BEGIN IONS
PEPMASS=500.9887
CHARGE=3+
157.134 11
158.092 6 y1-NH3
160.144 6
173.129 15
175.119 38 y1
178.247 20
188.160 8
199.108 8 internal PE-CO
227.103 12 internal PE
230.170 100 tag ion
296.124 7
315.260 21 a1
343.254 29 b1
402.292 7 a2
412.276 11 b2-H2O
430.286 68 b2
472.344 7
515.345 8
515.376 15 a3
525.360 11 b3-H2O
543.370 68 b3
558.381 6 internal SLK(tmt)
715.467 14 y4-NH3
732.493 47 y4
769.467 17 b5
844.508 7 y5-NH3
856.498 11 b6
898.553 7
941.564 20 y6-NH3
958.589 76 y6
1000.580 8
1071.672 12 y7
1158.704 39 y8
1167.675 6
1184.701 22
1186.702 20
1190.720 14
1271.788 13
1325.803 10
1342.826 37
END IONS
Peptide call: (tmt)-ISLPESLK(tmt)R (99%)
Share of listed intensity explained: 75%; Bonds covered: 6 of 8; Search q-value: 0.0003; Source protein: Complement C3 (C3, P01024); Location: 282-290; Observed mass: 1499.944 Da; Order not shown by the fragments: P4-E5, L7-K8

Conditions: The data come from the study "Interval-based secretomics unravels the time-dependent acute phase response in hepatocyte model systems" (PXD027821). The material is from Homo sapiens. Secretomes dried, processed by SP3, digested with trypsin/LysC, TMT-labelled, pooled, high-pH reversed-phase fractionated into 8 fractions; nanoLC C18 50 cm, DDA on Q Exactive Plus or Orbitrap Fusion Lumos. Sample details: material: secretome (cell culture supernatant). For digestion, trypsin was used.